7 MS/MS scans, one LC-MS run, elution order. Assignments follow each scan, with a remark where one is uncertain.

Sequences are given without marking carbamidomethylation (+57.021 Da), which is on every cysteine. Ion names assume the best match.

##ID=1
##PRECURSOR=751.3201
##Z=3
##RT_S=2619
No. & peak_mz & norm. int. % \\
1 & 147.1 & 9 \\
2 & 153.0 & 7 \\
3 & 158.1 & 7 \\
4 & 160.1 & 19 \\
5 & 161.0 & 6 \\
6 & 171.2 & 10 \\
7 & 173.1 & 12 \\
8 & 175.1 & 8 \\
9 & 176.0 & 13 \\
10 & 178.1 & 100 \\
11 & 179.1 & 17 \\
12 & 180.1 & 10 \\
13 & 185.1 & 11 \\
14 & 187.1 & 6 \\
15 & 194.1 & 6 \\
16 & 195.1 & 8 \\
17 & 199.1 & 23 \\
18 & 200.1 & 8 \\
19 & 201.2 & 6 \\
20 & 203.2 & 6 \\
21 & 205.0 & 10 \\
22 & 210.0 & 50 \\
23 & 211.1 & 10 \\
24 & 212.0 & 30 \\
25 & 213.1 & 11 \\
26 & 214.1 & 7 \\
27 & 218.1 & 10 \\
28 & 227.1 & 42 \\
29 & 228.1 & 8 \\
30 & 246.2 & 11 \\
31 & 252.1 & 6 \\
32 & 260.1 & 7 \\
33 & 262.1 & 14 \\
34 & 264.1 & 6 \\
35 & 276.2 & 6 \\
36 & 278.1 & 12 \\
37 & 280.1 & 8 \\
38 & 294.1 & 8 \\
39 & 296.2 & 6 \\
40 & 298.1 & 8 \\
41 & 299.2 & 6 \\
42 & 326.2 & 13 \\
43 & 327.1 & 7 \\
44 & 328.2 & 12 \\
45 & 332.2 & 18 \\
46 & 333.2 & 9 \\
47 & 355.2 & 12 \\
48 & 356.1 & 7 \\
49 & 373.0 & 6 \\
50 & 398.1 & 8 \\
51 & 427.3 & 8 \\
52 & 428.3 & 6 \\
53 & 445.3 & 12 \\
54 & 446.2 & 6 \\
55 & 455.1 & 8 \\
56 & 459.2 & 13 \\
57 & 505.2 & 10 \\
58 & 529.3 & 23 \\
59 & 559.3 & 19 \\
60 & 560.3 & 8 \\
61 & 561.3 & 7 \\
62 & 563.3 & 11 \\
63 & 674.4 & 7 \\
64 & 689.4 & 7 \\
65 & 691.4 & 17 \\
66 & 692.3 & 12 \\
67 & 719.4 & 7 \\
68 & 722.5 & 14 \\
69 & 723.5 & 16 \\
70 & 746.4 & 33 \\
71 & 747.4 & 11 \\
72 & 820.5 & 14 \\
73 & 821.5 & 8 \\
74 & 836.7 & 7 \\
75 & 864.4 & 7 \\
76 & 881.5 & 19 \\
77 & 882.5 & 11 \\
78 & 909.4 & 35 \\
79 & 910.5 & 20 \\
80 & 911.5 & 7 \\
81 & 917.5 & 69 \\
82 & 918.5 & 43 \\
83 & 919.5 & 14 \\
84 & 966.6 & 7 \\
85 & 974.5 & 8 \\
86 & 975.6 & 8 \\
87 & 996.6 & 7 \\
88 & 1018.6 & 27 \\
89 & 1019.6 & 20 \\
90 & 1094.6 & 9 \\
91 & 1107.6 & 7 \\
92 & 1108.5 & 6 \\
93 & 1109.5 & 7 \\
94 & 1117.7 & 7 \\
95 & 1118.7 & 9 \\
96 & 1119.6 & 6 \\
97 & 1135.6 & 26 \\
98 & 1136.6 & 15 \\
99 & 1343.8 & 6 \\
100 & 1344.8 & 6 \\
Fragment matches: 917.5 -> y7, 918.5 -> y7 13C, 909.4 -> b7, 746.4 -> b6, 1018.6 -> y8, 1135.6 -> b9, 529.3 -> b4, 1019.6 -> y8 13C, 910.5 -> b7 13C, 881.5 -> a7, 559.3 -> y9^2 or b9-H2O^2, 691.4 -> y5, 1136.6 -> b9 13C, 820.5 -> y6, 747.4 -> b6 13C, 563.3 -> y4, 821.5 -> y6 13C, 175.1 -> y1, 674.4 -> y5-NH3, 1117.7 -> y9, 689.4 -> b5, 1344.8 -> y11 13C, 1343.8 -> y11
Hits:
1) [+43.0058]-DRVDCGYPEVTPEQCNNR, probability 80%
2) other, probability 20%
Neutral mass: 2250.938 Da

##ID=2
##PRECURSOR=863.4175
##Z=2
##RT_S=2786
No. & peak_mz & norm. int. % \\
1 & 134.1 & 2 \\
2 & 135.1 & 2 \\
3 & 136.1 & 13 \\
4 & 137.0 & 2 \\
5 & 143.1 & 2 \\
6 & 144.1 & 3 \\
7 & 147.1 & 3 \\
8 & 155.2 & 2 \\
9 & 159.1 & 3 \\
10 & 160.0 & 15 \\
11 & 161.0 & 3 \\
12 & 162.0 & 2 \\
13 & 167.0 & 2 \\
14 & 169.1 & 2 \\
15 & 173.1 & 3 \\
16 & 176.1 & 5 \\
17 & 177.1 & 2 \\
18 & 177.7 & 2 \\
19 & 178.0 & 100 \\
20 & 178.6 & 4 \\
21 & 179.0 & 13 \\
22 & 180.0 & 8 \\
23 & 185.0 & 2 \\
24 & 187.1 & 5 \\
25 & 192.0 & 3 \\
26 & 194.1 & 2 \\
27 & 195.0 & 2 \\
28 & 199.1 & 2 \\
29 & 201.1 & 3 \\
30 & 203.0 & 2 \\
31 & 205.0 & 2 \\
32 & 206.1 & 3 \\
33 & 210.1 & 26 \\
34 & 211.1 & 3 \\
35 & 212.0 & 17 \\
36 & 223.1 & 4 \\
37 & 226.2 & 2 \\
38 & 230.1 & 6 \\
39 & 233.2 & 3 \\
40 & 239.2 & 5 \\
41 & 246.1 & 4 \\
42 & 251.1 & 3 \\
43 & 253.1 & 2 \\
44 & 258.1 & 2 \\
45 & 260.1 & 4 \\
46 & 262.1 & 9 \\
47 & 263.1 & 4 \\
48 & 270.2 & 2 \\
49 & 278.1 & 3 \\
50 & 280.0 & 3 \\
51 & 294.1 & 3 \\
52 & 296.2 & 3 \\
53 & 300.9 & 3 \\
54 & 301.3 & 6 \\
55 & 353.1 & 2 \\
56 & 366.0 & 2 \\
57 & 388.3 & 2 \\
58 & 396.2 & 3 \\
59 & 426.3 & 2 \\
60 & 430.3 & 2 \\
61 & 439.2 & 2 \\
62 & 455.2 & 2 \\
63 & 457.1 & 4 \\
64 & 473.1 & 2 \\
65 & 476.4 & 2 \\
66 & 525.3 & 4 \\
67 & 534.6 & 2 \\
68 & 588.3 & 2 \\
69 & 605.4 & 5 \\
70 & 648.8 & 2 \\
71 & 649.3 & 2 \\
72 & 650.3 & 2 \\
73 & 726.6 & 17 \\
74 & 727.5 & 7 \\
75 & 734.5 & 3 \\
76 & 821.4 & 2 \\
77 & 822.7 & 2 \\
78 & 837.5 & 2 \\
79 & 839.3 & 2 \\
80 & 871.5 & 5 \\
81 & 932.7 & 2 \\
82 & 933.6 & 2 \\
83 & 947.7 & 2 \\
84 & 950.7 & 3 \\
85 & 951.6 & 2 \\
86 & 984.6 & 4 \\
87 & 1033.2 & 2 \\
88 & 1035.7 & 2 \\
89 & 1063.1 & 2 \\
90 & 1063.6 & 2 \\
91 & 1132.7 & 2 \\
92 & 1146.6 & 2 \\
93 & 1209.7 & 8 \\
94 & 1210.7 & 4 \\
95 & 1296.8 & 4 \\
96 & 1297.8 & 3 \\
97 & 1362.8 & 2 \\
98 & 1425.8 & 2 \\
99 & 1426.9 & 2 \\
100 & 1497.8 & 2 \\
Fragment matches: 212.0 -> b2-H2O, 1209.7 -> y10, 230.1 -> b2, 301.3 -> b3, 871.5 -> y7, 605.4 -> y5, 1296.8 -> y11, 1210.7 -> y10 13C, 984.6 -> y8, 1297.8 -> y11 13C, 734.5 -> y6, 147.1 -> y1, 1426.9 -> y12 13C, 1425.8 -> y12
Hits:
1) [+43.0058]-SVAESPQLHEEESLK, probability 40%
2) other, probability 60%
Neutral mass: 1724.820 Da

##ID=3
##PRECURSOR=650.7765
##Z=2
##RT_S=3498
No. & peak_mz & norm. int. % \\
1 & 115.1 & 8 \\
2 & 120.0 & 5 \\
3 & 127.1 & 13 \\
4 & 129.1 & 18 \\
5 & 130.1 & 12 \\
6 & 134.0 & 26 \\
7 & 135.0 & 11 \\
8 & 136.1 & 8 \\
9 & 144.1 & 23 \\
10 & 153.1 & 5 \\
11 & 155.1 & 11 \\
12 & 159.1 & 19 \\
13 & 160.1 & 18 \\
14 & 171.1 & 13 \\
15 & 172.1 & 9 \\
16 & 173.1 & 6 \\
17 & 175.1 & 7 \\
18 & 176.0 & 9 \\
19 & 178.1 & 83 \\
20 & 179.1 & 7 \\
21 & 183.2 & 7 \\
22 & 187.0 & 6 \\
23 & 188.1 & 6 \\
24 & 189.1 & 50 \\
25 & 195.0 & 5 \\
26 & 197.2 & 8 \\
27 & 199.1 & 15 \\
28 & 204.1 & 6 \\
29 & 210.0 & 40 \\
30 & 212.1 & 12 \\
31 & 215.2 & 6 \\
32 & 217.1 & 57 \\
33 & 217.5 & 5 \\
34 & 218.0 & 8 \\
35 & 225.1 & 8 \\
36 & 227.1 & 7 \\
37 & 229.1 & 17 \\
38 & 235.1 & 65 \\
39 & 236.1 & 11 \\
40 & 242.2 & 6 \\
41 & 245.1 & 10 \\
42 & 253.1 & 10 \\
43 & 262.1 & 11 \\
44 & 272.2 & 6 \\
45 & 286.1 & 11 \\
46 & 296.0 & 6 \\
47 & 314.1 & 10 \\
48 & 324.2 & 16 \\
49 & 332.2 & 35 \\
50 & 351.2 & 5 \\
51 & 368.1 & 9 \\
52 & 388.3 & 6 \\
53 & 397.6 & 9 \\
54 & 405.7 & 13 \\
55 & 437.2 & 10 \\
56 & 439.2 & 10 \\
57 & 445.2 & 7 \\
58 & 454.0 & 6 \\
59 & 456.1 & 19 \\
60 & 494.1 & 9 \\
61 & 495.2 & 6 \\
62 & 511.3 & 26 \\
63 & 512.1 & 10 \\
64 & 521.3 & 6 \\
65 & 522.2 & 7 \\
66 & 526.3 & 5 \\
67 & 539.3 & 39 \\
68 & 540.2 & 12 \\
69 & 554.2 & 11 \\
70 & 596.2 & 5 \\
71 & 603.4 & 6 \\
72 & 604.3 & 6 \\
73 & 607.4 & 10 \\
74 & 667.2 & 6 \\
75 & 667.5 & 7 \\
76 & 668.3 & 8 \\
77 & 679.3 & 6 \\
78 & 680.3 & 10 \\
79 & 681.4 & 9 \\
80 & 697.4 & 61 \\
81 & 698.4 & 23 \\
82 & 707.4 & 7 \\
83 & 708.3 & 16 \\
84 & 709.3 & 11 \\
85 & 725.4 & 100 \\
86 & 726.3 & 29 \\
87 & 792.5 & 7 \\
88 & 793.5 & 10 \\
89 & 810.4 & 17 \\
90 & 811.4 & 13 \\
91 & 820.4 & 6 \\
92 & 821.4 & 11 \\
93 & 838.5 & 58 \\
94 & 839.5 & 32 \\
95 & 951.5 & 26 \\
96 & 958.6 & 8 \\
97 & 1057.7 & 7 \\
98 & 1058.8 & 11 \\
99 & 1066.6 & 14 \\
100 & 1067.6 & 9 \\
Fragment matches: 725.4 -> b6, 235.1 -> y2, 838.5 -> b7, 539.3 -> b5, 332.2 -> y3-H2O, 839.5 -> b7 13C, 726.3 -> b6 13C, 134.0 -> y1, 951.5 -> b8, 144.1 -> a2, 159.1 -> imm. W, 708.3 -> b6-NH3, 1066.6 -> b9, 540.2 -> b5 13C, 821.4 -> b7-NH3, 155.1 -> b2-NH3, 1067.6 -> b9 13C, 522.2 -> b5-NH3, 707.4 -> b6-H2O, 521.3 -> b5-H2O, 820.4 -> b7-H2O
Hits:
1) GNDDHWIIDTD, probability 99%
Modifications: none; Backbone bonds with an ion: 6 of 10; Neutral mass: 1299.538 Da; Peptide ends: one end was not made by the enzyme; Stretches of unproven order: G1-H5

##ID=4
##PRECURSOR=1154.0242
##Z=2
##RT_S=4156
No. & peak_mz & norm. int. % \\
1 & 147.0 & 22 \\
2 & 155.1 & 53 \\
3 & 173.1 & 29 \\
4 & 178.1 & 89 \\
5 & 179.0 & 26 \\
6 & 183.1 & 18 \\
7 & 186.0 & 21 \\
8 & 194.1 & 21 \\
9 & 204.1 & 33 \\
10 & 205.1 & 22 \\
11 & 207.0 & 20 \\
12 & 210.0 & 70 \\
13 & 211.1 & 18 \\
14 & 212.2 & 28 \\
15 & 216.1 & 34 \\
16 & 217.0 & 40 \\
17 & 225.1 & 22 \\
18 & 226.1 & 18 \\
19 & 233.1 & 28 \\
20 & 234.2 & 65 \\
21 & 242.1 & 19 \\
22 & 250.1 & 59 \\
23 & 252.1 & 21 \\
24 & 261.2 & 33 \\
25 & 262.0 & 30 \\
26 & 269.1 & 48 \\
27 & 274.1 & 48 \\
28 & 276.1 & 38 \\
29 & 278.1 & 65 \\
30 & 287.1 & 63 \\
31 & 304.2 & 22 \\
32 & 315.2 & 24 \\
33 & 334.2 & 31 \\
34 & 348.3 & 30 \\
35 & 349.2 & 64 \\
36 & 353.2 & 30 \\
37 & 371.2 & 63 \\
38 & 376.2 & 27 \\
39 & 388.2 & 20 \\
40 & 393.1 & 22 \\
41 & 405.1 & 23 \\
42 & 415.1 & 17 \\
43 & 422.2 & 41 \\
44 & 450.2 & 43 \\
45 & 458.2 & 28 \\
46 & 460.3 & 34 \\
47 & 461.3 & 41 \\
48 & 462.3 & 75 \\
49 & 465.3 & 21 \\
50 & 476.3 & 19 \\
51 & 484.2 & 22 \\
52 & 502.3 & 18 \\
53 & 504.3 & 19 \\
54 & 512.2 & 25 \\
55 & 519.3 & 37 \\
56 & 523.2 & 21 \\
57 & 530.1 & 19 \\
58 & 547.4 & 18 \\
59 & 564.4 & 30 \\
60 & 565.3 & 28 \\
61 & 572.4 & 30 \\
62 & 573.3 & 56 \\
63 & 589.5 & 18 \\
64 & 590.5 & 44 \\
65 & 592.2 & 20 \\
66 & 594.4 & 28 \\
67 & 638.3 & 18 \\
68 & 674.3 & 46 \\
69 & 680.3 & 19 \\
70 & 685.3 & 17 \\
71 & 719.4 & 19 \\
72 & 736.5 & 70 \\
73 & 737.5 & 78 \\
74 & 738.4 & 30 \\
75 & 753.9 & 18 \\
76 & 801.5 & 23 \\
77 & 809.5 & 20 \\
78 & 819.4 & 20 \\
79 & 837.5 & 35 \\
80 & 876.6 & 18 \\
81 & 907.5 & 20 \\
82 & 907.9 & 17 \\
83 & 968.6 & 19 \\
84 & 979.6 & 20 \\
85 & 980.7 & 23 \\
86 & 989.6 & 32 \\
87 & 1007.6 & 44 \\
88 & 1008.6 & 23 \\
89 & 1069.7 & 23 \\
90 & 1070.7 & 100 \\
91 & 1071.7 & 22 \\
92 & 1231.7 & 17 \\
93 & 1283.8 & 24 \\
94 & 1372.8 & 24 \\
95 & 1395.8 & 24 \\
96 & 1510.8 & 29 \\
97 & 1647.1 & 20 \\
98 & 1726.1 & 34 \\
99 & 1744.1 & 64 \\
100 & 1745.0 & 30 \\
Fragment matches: 1070.7 -> y9, 737.5 -> y6, 462.3 -> y4, 234.2 -> y2, 1744.1 -> y16, 349.2 -> y3, 287.1 -> b3, 155.1 -> b2-H2O, 269.1 -> b3-H2O, 590.5 -> y5, 450.2 -> b4, 1745.0 -> y16 13C, 564.4 -> b5, 738.4 -> y6 13C, 173.1 -> b2, 1071.7 -> y9 13C, 907.5 -> y8, 719.4 -> y6-H2O, 547.4 -> b5-NH3
Hits:
1) ATNYNPGSESTDYGIFQIN[+0.9840]SK, probability 95%
Modifications: deamidation on N19; Backbone bonds with an ion: 11 of 20; Neutral mass: 2306.034 Da; Stretches of unproven order: A1-T2, P6-D12, G14-I15, S20-K21

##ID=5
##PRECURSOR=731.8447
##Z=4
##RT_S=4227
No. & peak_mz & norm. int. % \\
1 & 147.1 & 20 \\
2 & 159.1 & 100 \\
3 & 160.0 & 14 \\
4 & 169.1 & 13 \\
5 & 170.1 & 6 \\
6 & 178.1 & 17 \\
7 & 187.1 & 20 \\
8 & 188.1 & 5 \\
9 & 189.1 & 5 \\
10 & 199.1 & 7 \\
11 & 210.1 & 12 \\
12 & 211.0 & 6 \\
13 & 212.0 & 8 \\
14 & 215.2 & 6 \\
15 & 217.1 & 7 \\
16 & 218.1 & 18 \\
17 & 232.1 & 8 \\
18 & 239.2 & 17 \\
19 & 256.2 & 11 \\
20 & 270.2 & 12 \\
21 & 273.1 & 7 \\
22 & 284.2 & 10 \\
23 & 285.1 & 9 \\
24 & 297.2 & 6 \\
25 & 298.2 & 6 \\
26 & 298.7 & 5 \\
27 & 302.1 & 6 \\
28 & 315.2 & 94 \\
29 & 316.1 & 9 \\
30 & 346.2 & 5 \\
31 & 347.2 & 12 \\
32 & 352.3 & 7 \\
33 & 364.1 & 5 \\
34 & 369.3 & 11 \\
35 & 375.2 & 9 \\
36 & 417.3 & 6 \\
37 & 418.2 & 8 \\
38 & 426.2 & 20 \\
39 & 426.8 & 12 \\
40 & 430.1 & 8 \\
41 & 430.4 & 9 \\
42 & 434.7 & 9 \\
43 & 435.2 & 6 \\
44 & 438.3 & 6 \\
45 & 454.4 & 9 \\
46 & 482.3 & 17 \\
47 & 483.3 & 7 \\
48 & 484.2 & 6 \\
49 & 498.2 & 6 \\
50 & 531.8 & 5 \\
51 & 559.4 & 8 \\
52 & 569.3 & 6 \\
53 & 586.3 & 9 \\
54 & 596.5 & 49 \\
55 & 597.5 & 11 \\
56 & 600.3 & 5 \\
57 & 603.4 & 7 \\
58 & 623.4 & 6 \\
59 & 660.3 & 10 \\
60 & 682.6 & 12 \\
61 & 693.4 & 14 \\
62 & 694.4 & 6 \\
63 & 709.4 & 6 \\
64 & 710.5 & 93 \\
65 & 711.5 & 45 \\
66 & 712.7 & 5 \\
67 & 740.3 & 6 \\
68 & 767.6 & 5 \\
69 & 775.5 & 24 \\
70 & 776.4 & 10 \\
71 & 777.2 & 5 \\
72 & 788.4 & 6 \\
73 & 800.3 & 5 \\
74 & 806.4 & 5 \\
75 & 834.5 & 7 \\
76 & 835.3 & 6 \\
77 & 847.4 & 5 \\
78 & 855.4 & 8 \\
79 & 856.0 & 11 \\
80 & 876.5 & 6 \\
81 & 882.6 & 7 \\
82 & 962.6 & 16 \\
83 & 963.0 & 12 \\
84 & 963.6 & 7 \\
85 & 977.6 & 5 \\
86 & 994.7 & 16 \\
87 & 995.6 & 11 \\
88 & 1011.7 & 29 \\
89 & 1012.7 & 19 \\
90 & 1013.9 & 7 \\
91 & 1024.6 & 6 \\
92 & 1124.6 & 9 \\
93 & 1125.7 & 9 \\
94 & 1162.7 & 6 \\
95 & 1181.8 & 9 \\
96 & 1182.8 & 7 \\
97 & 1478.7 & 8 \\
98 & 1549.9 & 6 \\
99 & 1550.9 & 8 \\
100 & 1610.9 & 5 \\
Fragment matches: no assignments
Hits: no peptide assigned
Neutral mass: 2923.350 Da

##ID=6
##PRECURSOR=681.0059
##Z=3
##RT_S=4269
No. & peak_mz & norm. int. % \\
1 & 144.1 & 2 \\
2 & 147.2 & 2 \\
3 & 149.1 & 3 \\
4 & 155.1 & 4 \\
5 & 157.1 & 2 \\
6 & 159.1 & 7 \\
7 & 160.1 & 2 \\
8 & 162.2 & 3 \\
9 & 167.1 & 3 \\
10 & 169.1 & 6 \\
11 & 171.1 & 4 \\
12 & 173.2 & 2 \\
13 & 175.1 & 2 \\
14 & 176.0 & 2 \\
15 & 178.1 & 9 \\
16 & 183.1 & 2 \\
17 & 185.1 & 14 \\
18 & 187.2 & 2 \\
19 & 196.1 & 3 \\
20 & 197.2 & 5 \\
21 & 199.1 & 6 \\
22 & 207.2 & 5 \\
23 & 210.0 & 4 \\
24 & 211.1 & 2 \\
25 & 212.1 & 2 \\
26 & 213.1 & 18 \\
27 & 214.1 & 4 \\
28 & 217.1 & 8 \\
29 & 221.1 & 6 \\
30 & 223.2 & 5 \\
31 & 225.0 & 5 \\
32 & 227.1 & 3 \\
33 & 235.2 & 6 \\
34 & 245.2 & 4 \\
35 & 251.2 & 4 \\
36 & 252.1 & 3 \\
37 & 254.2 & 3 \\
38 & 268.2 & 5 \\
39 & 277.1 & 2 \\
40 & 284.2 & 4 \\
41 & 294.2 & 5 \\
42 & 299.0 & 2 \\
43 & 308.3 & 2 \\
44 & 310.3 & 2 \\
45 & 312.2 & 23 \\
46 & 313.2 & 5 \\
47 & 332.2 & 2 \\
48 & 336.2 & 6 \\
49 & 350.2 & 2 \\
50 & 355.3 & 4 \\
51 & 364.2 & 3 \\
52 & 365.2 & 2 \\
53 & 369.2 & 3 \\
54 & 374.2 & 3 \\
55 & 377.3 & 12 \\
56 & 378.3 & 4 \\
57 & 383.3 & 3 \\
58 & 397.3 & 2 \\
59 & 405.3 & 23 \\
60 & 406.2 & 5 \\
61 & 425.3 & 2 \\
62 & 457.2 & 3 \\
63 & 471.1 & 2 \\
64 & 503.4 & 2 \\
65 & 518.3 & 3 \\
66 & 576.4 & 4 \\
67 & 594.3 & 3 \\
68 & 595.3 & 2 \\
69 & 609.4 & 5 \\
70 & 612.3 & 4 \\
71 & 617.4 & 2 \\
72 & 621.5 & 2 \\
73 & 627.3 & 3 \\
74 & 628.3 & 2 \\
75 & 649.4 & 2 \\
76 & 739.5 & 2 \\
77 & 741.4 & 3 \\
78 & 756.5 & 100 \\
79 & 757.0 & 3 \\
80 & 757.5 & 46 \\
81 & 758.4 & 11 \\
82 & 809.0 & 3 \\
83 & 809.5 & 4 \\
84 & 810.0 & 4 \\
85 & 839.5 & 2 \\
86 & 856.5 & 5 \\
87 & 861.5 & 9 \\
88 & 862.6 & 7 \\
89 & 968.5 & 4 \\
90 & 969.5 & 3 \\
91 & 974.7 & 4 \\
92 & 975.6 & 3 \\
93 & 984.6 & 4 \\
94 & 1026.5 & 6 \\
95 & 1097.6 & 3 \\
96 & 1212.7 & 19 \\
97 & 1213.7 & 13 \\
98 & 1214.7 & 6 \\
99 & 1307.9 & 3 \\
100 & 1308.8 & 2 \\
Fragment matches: 756.5 -> y6, 312.2 -> b3, 1212.7 -> y10, 213.1 -> b2, 185.1 -> a2, 1213.7 -> y10 13C, 294.2 -> b3-H2O, 968.5 -> y8, 284.2 -> a3, 809.0 -> y14^2, 374.2 -> y3, 503.4 -> y4, 425.3 -> b4, 277.1 -> y2
Hits:
1) DPVIPGIHPFPDPREPEE, probability 99%
Modifications: none; Backbone bonds with an ion: 9 of 17; Neutral mass: 2039.996 Da; Peptide ends: one end was not made by the enzyme; Stretches of unproven order: D1-P2, P5-H8, P9-F10, P11-D12, P13-R14

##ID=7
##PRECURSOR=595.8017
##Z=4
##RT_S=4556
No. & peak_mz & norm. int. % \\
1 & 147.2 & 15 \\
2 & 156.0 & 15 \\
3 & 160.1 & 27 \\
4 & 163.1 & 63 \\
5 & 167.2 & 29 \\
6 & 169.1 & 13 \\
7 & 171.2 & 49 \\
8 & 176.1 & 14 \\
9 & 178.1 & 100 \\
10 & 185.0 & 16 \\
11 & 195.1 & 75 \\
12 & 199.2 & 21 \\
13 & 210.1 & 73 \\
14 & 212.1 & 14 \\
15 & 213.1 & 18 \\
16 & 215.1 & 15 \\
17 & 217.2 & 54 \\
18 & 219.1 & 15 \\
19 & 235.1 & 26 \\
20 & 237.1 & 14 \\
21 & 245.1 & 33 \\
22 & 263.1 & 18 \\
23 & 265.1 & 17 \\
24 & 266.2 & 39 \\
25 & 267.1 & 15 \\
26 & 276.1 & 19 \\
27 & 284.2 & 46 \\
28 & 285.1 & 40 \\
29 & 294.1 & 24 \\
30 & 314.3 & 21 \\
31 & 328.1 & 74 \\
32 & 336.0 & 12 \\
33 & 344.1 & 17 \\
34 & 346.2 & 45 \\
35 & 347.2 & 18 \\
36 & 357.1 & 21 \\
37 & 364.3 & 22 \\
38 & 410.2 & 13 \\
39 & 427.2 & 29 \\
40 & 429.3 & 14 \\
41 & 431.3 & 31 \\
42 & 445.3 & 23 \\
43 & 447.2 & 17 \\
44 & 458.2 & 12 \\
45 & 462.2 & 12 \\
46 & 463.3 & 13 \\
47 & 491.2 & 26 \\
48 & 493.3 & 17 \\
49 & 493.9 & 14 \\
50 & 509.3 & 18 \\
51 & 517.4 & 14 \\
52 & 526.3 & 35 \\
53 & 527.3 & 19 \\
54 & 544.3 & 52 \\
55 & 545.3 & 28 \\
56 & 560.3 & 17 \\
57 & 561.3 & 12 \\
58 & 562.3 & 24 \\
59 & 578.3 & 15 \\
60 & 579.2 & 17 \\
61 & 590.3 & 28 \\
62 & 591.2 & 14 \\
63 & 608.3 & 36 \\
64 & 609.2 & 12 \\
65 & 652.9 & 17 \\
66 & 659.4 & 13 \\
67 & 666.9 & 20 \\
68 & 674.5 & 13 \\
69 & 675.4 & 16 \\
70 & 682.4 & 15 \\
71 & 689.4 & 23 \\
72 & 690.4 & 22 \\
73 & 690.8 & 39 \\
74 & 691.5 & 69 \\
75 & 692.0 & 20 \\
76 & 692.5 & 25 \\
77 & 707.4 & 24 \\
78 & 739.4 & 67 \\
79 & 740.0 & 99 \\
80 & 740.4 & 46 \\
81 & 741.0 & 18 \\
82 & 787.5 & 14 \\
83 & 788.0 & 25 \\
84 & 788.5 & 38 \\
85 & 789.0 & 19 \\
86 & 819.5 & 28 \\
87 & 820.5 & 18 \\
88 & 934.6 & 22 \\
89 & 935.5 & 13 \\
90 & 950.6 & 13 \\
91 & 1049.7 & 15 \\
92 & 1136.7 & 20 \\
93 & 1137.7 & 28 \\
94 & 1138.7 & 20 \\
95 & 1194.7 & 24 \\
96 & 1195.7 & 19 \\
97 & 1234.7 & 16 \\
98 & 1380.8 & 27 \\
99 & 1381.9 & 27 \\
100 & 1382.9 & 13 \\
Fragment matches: 691.5 -> y5, 739.4 -> y12^2, 544.3 -> y4 or b5, 171.2 -> a2, 284.2 -> y2, 346.2 -> y5^2, 690.8 -> y11^2, 266.2 -> y2-H2O, 431.3 -> y3, 819.5 -> y6, 1381.9 -> y11 13C, 1380.8 -> y11, 788.0 -> y13^2, 707.4 -> b6, 689.4 -> b6-H2O, 934.6 -> y7, 314.3 -> b3, 199.2 -> b2, 1136.7 -> y9, 820.5 -> y6 13C, 147.2 -> y1, 1049.7 -> y8, 674.5 -> y5-NH3, 935.5 -> y7 13C
Hits:
1) VVDETYVPPPFSDDKFIFHK, probability 98%
Modifications: none; Backbone bonds with an ion: 14 of 19; Neutral mass: 2379.178 Da; Peptide ends: one end was not made by the enzyme; Stretches of unproven order: E4-Y6, P10-F11, F16-I17

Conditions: The digesting enzyme was trypsin. The spectra were recorded with HCD fragmentation. Fragment m/z values are accurate only to about 0.5.